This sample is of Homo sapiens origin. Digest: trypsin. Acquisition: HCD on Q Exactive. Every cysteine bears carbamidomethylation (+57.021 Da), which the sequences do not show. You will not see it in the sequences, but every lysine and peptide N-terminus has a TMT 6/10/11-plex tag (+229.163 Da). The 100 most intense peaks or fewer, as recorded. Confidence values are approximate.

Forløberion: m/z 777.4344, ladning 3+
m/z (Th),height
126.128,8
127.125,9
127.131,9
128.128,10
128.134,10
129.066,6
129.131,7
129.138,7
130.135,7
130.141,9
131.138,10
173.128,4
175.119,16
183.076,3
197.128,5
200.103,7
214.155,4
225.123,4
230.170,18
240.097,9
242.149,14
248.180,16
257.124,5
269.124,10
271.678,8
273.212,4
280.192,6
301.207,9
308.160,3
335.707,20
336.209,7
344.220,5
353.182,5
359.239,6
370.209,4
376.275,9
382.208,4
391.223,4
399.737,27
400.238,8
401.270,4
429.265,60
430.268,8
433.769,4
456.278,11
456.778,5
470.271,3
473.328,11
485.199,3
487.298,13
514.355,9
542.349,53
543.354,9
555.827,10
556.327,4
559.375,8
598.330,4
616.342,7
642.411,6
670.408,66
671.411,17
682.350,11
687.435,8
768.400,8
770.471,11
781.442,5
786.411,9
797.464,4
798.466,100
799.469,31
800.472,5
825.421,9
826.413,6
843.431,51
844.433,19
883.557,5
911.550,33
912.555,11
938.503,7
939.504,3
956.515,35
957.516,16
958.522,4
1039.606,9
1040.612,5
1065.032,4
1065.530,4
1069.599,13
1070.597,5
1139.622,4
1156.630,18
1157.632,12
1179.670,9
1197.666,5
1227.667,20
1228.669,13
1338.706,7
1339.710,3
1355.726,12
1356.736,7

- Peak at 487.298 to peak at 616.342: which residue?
  A gap of 129.044 fits glutamate (E), residue mass 129.043.

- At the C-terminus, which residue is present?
  Residue: arginine (R).

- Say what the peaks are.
  y1 at 175.119, y3 at 359.239, y4 at 487.298, y5 at 616.342, b1 at 301.207, b2 at 429.265, b3 at 542.349, b4 at 670.408, b5 at 798.466, b6 at 911.550, b7 at 1039.606, y4-17 at 470.271, y5-18 at 598.330, y7-64 at 786.411, y8-64 at 843.431, y9-64 at 956.515, y10-64 at 1069.599, y11-64 at 1156.630, y12-64 at 1227.667, y13-64 at 1355.726, b5-17 at 781.442, b9-18 at 1179.670, a1 at 273.212, a2 at 401.270, a3 at 514.355, a4 at 642.411, a5 at 770.471, a6 at 883.557, int(QA) at 200.103, int(QL-28) at 214.155, int(QL) at 242.149, int(QQ) at 257.124, int(QLQ) at 370.209, tag ion at 230.170, tag reporter at 126.128, tag reporter at 127.125, tag reporter at 127.131, tag reporter at 128.128, tag reporter at 128.134, tag reporter at 129.131, tag reporter at 129.138, tag reporter at 130.135, tag reporter at 130.141, tag reporter at 131.138, b2 M+1 at 430.268, b3 M+1 at 543.354, b4 M+1 at 671.411, b5 M+1 at 799.469, b5 M+2 at 800.472, y8-64 M+1 at 844.433, b6 M+1 at 912.555, y9-64 M+1 at 957.516, y9-64 M+2 at 958.522, b7 M+1 at 1040.612, y10-64 M+1 at 1070.597, y11-64 M+1 at 1157.632, y12-64 M+1 at 1228.669, y13-64 M+1 at 1356.736

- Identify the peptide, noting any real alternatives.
  AQLQQIQASLLGSM(ox)EQALR 0.90

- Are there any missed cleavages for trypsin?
  Count: 0.

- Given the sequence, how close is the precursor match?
  Calc. m/z 777.4282, error +8.0 ppm.

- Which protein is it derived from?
  Hexokinase-3 (HK3, P52790), residues 45 to 63.